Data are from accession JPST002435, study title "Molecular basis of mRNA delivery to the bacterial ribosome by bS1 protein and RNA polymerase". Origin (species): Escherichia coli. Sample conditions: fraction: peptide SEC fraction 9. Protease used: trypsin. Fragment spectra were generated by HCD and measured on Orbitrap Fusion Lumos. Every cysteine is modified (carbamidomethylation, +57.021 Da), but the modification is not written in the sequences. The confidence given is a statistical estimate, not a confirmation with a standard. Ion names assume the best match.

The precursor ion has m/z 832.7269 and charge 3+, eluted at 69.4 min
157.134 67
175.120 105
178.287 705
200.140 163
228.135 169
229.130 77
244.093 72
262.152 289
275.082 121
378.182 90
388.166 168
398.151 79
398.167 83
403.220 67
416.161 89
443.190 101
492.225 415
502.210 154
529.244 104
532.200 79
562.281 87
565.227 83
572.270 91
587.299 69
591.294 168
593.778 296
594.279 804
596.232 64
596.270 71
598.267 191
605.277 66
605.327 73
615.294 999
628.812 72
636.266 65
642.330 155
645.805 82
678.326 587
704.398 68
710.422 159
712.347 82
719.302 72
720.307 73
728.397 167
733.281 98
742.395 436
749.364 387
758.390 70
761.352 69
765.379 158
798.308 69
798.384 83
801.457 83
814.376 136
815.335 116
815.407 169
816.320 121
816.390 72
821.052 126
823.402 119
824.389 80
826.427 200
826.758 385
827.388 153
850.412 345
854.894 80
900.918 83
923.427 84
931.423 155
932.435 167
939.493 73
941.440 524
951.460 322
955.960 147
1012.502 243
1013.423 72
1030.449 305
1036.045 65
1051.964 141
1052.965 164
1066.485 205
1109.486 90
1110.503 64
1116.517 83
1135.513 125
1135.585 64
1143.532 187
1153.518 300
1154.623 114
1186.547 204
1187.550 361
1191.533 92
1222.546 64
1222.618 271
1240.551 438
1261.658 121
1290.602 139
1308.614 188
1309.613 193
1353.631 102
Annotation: [(378.182, "y3"), (492.225, "y4"), (591.294, "y5"), (678.326, "y6"), (749.364, "y7"), (850.412, "y8"), (951.460, "y9"), (1066.485, "y10"), (1153.518, "y11"), (1240.551, "y12"), (1353.631, "y13"), (941.440, "y18^2+"), (228.135, "b2"), (388.166, "b3"), (502.210, "b4"), (615.294, "b5"), (712.347, "b6"), (1030.449, "b9"), (1143.532, "b10"), (1135.513, "y11-18"), (1222.546, "y12-18"), (932.435, "y18-18^2+"), (598.267, "b5-17"), (1013.423, "b9-17"), (200.140, "a2"), (587.299, "a5"), (416.161, "PCSA internal"), (529.244, "PCSAL internal"), (642.330, "PCSALL internal")]
Rank 1: NLCNIPCSALLSSDTTASVNCAK, favoured, 75%
Precursor neutral mass: 2495.159 Da